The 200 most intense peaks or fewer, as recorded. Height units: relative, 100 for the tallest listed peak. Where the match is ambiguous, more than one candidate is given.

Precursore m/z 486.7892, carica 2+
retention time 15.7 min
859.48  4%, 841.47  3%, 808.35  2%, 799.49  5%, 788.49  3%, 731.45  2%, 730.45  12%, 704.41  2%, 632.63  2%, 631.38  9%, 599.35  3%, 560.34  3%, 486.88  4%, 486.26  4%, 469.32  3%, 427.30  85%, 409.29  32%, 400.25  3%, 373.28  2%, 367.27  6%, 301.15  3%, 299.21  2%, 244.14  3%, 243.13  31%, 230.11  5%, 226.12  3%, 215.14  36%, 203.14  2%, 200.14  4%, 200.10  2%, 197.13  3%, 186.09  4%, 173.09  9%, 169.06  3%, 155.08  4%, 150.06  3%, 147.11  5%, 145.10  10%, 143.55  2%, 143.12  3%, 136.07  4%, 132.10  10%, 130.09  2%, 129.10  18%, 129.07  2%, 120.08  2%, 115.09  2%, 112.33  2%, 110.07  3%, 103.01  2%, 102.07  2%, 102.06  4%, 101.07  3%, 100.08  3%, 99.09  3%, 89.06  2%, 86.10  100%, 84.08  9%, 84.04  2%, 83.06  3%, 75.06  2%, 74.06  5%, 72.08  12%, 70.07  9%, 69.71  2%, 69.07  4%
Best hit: IEVAKTQAL, 99%
Mods: none
Chemical formula: C43H77N11O14
Error: -1.3 ppm
Bond coverage: 6 of 8
From protein: E3 ubiquitin-protein ligase TRIM65 (TRIM65, Q6PJ69)
Species: Homo sapiens
Order not fixed by the main ion series: K5-Q7
Ions assigned:
72.08,V immonium
74.06,T immonium
84.04,E-H2O immonium
84.08,K-NH3 immonium
86.10,L/I immonium
101.07,Q immonium
102.06,E immonium
132.10,y1
200.10,internal-QA
200.14,internal-AK
203.14,y2
215.14,a2
230.11,internal-TQ
243.13,b2
244.14,b2 iso1
299.21,internal-VAK
301.15,internal-TQA
400.25,internal-VAKT
560.34,y5
631.38,y6
730.45,y7
731.45,y7 iso1
841.47,b8
859.48,y8

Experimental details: Biological source: Homo sapiens. Experimental condition: material: kidney tumour tissue; clinical group: renal cell carcinoma; extract: HLA class I immunopeptides (W6/32 immunoprecipitation); fraction: 1. These are peptides measured without any protease digest. The measurements were made on Q Exactive HF.